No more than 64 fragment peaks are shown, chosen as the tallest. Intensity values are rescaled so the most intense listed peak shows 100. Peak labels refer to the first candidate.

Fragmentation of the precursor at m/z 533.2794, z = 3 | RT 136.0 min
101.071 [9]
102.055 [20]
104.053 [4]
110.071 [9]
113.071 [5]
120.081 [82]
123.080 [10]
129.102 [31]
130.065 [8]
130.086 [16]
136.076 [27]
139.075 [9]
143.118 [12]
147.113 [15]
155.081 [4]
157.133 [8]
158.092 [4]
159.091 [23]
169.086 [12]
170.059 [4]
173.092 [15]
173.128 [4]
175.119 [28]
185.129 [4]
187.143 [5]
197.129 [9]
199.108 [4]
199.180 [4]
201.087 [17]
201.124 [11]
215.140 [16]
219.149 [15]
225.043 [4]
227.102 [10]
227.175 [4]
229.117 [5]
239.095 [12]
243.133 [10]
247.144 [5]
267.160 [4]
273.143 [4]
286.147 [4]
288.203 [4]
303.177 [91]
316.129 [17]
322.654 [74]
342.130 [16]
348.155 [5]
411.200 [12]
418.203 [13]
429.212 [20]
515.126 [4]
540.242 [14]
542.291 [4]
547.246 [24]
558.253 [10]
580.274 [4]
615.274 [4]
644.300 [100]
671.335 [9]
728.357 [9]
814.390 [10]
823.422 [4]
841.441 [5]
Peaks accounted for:
mz,ion
175.119,y1
303.177,y2
418.203,y3
547.246,y4
644.300,y5
322.654,y5(2+)
814.390,y7
243.133,b2
429.212,b3
558.253,b4
671.335,b5
841.441,b7
158.092,y1-17
286.147,y2-17
411.200,b3-18
540.242,b4-18
823.422,b7-18
102.055,a1
215.140,a2
199.108,int(PE-28)
199.180,int(LI-28)
227.102,int(PE)
227.175,int(LI)
316.129,int(WE)
342.130,int(PED)
101.071,immonium Q
159.091,immonium W
Peptide: EIWELIGIPEDQR
ID confidence: 0.99
Mass error: +1.0 ppm
Bond coverage: 11 of 12
Source protein: Protein regulator of cytokinesis 1 (PRC1, O43663)
Position in protein: 24-36
Precursor neutral mass: 1596.816 Da
Residues whose order the peaks leave open: E1-I2

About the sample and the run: Organism: Homo sapiens. enzyme=trypsin. The technique used to fragment the peptides was HCD.